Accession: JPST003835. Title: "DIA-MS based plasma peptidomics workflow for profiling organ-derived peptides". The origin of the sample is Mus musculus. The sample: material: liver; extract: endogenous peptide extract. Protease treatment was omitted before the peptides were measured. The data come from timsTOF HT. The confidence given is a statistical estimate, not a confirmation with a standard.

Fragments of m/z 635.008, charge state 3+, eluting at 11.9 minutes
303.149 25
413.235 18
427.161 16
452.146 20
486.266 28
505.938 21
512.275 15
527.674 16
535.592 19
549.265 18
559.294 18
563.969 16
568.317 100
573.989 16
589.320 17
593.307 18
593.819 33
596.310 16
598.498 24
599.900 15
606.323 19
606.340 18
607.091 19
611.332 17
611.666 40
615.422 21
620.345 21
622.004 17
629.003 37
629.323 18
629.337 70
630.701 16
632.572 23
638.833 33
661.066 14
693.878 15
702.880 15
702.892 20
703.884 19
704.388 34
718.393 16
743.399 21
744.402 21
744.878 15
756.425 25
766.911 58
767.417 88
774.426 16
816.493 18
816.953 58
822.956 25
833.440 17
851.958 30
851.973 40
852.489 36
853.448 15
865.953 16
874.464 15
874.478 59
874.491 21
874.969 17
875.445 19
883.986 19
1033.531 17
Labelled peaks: y2+ 303.149, y6+ 718.393, y9+ 1033.531, y11++ 638.833, y12++ 702.880, y13++ 766.911, y15++ 851.958, b9++ 486.266, b11++ 593.307, b14++ 744.402, b16++ 874.464, y12-H2O++ 693.878, b8-NH3+ 853.448, b16-NH3++ 865.953, precursor-H2O+++ 629.003, precursor-NH3+++ 629.337, y13++ M+1 767.417, b16++ M+1 874.969
Putative peptide: AEAVQKSRTVDSKSLFH
Posterior probability: 0.99
Chemical formula: C82H135N25O27
Monoisotopic mass: 1901.9959 Da
Share of listed intensity explained: 33%
Backbone bonds with an ion: 10 of 16
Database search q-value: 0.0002
Taxon: Mus musculus